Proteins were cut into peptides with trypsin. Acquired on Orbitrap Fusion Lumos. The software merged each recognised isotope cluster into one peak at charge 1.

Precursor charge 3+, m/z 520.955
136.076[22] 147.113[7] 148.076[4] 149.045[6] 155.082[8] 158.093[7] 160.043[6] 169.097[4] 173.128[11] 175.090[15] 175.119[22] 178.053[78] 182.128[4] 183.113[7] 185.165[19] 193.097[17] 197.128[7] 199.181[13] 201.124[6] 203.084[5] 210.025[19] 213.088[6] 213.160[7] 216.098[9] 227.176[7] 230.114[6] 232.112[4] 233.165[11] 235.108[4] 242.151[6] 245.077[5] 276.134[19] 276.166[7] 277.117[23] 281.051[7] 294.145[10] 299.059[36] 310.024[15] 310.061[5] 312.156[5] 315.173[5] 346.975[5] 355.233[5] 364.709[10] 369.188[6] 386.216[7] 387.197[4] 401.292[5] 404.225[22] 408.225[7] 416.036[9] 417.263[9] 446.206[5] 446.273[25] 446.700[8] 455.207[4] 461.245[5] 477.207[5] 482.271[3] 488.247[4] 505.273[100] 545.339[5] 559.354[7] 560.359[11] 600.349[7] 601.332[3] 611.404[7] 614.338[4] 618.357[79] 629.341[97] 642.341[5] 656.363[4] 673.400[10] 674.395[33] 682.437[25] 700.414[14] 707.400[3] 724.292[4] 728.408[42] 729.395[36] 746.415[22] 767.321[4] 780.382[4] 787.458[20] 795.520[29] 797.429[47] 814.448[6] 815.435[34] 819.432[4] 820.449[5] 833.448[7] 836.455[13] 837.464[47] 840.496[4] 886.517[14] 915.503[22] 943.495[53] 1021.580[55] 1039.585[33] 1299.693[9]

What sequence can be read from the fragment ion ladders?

Precursor record: m/z 520.955 | charge 3+ | neutral mass 1559.843 Da.

y ions read from the C-terminal end; the starting point is water plus a proton (19.018):
y1 175.119: +156.101 = R
y2 276.166: +101.047 = T
y3 404.225: +128.059 = Q
y4 505.273: +101.048 = T
y5 618.357: +113.084 = L/I
y6 746.415: +128.058 = Q
y7 833.448: +87.033 = S
Gap from the last y ion to MH+: 727.40 = a gap, left open

In the b series, reading runs from the N-terminus and begins at a proton (1.007):
b? 417.263: +416.256 = a gap, left open
b? 629.341: +212.078 = a gap consistent with D + P
b? 728.408: +99.067 = V
b? 815.435: +87.027 = S
b? 943.495: +128.060 = Q

Reading, N- to C-terminus: [416.256 Da][212.078 Da]VSQLTQTR (unresolved stretches are given as masses). Any L could be I.

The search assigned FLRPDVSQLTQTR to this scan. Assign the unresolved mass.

- FLR: calculated 416.254, observed 416.256
- PD: calculated 212.080, observed 212.078
Whole peptide: calculated 1559.842 Da, measured 1559.843.

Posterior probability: 0.99
Fragment assignments: 158.093 = y1-NH3 | 175.119 = y1 | 213.088 = int. PD | 216.098 = int. SQ | 230.114 = int. TQ | 233.165 = a2 | 242.151 = int. QL | 276.166 = y2 | 312.156 = int. PDV | 315.173 = b5++ | 364.709 = b6++ | 369.188 = int. RPD | 386.216 = y3-H2O | 387.197 = y3-NH3 | 404.225 = y3 | 408.225 = b7++ | 417.263 = b3 | 482.271 = int. LRPD | 488.247 = y4-NH3 | 505.273 = y4 | 600.349 = y5-H2O | 601.332 = y5-NH3 | 618.357 = y5 | 629.341 = b5 | 642.341 = y11-NH3++ | 700.414 = a6 | 707.400 = y12++ | 728.408 = b6 | 729.395 = y6-NH3 | 746.415 = y6 | 797.429 = b7-H2O | 815.435 = b7 | 833.448 = y7 | 915.503 = a8 | 943.495 = b8